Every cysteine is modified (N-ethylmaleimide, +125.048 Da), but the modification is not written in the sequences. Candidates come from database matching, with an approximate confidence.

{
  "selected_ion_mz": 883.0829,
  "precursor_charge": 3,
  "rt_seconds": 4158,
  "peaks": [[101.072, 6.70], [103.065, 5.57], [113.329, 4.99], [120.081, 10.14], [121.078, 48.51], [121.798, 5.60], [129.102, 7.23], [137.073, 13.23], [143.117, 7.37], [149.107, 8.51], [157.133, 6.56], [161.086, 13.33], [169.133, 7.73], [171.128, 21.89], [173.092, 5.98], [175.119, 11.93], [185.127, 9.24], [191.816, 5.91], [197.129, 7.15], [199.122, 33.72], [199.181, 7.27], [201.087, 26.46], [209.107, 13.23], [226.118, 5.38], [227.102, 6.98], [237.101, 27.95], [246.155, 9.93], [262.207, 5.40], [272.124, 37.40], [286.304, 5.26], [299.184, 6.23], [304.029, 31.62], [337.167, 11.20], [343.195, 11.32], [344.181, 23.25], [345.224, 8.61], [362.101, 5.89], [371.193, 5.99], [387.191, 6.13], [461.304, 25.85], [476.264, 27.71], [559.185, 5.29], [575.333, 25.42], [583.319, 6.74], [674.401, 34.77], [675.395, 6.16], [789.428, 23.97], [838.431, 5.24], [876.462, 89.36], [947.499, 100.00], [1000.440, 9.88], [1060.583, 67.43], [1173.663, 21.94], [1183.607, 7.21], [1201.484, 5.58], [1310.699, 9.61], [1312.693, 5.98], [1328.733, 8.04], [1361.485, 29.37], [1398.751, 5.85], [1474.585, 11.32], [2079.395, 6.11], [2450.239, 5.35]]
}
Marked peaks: 175.119 y1 | 246.155 y2 | 345.224 y3 | 476.264 y4 | 575.333 y5 | 674.401 y6 | 789.428 y7 | 876.462 y8 | 947.499 y9 | 1060.583 y10 | 1173.663 y11 | 201.087 b2 | 272.124 b3 | 371.193 b4 | 1361.485 b12 | 1474.585 b13 | 173.092 a2 | 343.195 a4 | 157.133 int LA-CO | 185.127 int LA | 362.101 int MDD | 559.185 int CSQD | 101.072 Q immonium
Possible identities: {"AEAVCSQDAMDDIILASDVVMVAR": "99%"}
PTMs: only the fixed ones
Formula: C110H183N29O40S3
Calculated monoisotopic mass: 2646.2339 Da
Error: -2.7 ppm
Matched intensity: 56%
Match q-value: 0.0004
From protein: Pyruvate kinase II (pykA, P21599)
Protein positions: 227-250
Species: Escherichia coli
Measured neutral mass: 2646.227 Da

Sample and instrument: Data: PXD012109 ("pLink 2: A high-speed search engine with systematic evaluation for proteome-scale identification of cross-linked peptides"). The sample material stems from Escherichia coli. Recorded for this sample: material: periplasmic proteins; medium: M9 medium; mixed: unlabeled and 15N-labeled cells; fraction: 7. The proteins underwent trypsin digestion. Measured on Q Exactive (HCD).